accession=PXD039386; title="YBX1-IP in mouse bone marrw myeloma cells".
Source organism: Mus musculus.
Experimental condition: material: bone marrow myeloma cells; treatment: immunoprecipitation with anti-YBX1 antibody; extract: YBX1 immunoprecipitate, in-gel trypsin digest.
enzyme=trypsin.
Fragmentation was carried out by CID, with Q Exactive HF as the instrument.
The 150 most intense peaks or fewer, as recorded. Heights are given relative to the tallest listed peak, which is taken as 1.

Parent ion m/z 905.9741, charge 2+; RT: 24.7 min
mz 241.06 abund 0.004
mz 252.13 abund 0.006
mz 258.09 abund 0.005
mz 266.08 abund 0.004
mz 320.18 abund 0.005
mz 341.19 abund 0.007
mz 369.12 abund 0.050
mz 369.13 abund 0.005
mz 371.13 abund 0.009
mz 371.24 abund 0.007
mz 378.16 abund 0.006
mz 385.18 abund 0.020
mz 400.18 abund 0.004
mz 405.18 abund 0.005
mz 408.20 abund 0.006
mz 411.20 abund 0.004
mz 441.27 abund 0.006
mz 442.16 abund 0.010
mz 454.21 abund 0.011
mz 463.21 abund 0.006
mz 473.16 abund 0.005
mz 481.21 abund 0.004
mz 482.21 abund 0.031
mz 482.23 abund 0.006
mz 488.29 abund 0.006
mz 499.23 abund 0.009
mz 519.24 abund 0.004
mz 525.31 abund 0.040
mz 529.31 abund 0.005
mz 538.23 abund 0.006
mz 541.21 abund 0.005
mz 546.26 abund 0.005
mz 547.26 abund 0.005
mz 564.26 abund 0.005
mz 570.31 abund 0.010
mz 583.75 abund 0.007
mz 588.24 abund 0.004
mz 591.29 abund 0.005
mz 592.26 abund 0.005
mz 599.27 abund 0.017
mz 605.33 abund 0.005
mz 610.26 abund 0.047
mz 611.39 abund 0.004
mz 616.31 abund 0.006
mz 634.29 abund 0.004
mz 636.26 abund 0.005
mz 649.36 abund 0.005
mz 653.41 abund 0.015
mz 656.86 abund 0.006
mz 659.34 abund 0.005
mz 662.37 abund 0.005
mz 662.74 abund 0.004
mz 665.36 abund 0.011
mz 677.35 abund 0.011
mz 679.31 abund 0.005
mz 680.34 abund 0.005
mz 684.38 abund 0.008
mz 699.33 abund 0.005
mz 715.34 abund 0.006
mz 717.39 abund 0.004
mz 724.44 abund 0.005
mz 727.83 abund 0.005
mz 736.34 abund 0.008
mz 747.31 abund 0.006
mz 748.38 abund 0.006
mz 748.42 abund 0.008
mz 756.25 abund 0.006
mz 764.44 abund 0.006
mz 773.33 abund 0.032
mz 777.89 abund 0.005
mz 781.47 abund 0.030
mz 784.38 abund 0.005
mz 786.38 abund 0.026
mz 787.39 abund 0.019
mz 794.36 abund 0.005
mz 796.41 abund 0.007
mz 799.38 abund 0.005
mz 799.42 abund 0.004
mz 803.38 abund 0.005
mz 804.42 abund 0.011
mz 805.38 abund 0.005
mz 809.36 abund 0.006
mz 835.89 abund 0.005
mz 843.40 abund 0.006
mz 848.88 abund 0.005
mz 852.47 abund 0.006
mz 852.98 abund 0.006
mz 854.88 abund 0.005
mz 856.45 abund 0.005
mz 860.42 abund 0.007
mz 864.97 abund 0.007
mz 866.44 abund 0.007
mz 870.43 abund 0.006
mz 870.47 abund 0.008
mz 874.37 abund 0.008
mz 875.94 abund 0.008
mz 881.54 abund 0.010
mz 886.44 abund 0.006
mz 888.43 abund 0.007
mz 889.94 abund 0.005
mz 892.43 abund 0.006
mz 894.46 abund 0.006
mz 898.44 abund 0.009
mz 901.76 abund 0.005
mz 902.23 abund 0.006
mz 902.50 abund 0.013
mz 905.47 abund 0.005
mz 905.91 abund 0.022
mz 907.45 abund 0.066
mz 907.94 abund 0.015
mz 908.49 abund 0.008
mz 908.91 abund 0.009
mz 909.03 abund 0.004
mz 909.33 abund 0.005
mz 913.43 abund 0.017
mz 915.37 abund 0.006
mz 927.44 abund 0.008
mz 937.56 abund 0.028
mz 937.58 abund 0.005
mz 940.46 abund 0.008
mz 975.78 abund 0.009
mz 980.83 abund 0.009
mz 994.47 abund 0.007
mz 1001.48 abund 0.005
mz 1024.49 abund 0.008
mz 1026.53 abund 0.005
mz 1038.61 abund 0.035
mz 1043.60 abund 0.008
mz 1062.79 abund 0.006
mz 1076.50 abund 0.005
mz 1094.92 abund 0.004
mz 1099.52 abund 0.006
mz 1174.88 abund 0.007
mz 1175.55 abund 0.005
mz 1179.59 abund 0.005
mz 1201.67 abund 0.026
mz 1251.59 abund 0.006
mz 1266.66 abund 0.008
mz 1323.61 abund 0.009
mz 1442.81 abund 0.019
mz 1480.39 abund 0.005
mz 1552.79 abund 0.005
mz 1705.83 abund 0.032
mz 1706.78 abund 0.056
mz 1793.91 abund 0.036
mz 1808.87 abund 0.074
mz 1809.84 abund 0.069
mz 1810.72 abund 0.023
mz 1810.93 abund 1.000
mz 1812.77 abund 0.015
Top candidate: C(cam)PQ(-nh3)LQYTGVQKPGPVR
P(correct): 0.75
Observed mass: 1809.934 Da
Matched peaks: b(2)+ (258.09) | b(3)+ (369.12) | y(3)+ (371.24) | b(4)+ (482.21) | y(5)+ (525.31) | b(5)-H2O+ (592.26) | b(5)+ (610.26) | y(6)+ (653.41) | y(12)-NH3++ (656.86) | y(12)++ (665.36) | y(7)-NH3+ (764.44) | b(6)+ (773.33) | y(7)+ (781.47) | b(7)+ (874.37) | y(9)+ (937.56) | y(10)+ (1038.61) | y(11)+ (1201.67) | y(13)+ (1442.81) | parent+ (1810.93)